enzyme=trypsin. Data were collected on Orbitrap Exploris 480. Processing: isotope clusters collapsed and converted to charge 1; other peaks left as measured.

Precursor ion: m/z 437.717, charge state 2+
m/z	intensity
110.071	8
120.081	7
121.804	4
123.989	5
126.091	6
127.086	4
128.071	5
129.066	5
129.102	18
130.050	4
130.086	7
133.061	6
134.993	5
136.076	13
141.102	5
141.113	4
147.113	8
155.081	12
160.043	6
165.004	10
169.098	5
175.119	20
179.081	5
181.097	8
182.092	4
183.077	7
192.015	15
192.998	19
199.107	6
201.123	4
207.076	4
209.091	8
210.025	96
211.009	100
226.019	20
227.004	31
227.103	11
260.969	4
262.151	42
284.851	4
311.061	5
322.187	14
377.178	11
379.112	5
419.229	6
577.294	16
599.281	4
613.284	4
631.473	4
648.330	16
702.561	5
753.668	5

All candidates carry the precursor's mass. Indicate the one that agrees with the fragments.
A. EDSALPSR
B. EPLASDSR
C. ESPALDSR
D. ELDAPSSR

B
Matched ions (b and y): 3 for A, 6 for B, 4 for C and 3 for D.

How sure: 0.99
Identified fragments:
  175.119 y1
  199.107 a2
  209.091 b2-H2O
  227.103 b2
  262.151 y2
  377.178 y3
  613.284 b6
  648.330 y6